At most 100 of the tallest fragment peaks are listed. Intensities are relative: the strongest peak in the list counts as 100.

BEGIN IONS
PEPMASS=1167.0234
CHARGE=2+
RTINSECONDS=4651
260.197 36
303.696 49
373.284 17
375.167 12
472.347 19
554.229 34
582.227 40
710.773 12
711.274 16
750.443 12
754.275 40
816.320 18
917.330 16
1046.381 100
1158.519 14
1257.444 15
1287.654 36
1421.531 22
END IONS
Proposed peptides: {"GGSNEHGDYEPNYYYDVLLK": "90%"}
Elemental formula: C105H145N25O36
Theoretical neutral mass: 2332.0284 Da
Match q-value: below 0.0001
Precursor neutral mass: 2332.032 Da
Identified fragments:
y2 260.197
y3 373.284
y4 472.347
y6 750.443
y10 1287.654
b6 582.227
b8 754.275
b9 917.330
b10 1046.381
b13(2+) 710.773
a6 554.229
parent-NH3(2+) 1158.519
PNY internal 375.167
PNYYYD internal 816.320
b13(2+) M+1 711.274

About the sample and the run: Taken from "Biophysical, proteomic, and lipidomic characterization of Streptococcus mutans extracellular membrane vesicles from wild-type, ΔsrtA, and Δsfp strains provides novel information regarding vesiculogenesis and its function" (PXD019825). Organism of origin: Streptococcus mutans serotype C. Digestion: trypsin. Mass spectrometer used: Q Exactive HF.